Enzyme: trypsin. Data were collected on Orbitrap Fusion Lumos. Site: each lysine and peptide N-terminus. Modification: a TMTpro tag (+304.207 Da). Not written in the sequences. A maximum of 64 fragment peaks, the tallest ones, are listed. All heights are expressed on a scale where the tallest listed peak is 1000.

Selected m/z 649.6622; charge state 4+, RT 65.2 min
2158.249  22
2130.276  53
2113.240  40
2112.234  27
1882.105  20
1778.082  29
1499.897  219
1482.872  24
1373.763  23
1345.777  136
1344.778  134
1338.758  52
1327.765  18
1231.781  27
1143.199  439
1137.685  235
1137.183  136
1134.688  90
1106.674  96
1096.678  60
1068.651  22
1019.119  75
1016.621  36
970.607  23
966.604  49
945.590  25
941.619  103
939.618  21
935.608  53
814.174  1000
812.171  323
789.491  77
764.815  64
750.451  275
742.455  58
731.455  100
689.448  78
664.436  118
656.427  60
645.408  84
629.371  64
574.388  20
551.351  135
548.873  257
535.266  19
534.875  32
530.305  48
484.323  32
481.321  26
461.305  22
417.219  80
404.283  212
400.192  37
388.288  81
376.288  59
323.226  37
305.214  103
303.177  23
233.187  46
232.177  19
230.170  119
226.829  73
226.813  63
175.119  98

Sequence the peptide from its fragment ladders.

The precursor sits at m/z 649.6622 with charge 4+, so the neutral mass is 2594.620 Da.

y ladder from the C-terminus, baseline water + proton = 19.018:
y1 175.119: +156.101 = R
y2 303.177: +128.058 = Q
y3 417.219: +114.042 = N
y4 530.305: +113.086 = L/I
y5 629.371: +99.066 = V
y6 742.455: +113.084 = L/I
y8 1231.781: +489.326 = possibly G + K(+304.21)
y? 1499.897: +268.116 = possibly H + M
Last y ion to whole peptide (MH+): 1095.73 = residues not identified by this step

With a proton (1.007) as the starting point, the b ladder from the N-terminus reads:
b1 404.283: +403.276 = V with the terminal +304.21
b2 551.351: +147.068 = F
b3 664.436: +113.085 = L/I

Given the precursor mass, the b ion at 664.436 and the y ion at 1499.897 break bonds that are 432.30 apart: K(+304.21)

The steps fix VFLK<268.116><489.326>LVLNQR, where a mass stands for residues that they leave open. Any L could be I.

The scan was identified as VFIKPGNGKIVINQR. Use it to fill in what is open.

268.116 Da is PGN, whose residues add up to 268.117.
489.326 Da is GK[+304.2071], whose residues add up to 489.324.
Its calculated mass is 2594.621 Da, and the precursor gives 2594.620.

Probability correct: 0.99
Identified fragments: 175.119 is y_1 | 303.177 is y_2 | 417.219 is y_3 | 530.305 is y_4 | 629.371 is y_5 | 742.455 is y_6 | 1231.781 is y_8 | 1499.897 is y_11 | 750.451 is y_11++ | 966.604 is y_12++ | 1096.678 is y_14++ | 731.455 is y_14+++ | 404.283 is b_1 | 551.351 is b_2 | 664.436 is b_3 | 548.873 is b_4++ | 656.427 is b_10+++ | 689.448 is b_11+++ | 400.192 is y_3-NH3 | 1482.872 is y_11-NH3 | 376.288 is a_1 | 645.408 is precursor-NH3++++ | 305.214 is cleaved tag